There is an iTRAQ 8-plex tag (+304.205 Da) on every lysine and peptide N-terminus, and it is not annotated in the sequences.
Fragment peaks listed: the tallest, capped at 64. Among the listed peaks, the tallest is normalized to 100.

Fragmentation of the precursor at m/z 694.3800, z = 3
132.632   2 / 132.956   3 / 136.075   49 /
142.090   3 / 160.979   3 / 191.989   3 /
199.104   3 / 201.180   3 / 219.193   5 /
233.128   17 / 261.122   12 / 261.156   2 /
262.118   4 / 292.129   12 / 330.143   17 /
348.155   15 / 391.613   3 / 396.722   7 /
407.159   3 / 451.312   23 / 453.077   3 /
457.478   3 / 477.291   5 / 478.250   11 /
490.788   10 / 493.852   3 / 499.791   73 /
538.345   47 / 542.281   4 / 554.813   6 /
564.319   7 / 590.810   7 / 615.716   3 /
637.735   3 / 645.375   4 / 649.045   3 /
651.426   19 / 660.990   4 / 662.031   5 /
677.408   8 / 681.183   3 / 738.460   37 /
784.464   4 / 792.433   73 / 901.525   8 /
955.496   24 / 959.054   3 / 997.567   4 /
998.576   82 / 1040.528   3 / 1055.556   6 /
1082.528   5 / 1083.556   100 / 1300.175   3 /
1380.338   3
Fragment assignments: y1 (451.31), y2 (538.35), y3 (651.43), y4 (738.46), y5 (901.53), y6 (998.58), y6^2 (499.79), b2 (477.29), b3 (564.32), b4 (677.41), b5 (792.43), b6 (955.50), b7 (1083.56), y6-H2O^2 (490.79), y7-H2O^2 (554.81), a7 (1055.56), internal-PY-CO (233.13), internal-PY (261.12), internal-YQ (292.13), internal-PYS-H2O (330.14), internal-PYS (348.16), Imm-Y (136.08)
Leading candidate: TASLDYQPYSLSK - 0.99
Elemental formula: C80[13C]14H149N21[15N]2O29 | Calculated mass: 2080.1302 Da | Error: -5.8 ppm | Intensity explained: 84% | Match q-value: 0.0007 | Protein: NAD-dependent epimerase/dehydratase domain-containing protein (PTTT1_LOCUS32753, A0A8J9S9Z5) | Location: 164-176 | Measured neutral mass: 2080.118 Da | Order not fixed by the main ion series: T1-A2

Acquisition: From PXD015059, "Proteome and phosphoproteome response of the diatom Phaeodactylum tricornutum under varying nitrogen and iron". The sample was obtained from Phaeodactylum tricornutum. The digestion used trypsin. The experiment used LTQ Orbitrap Velos as its mass spectrometer.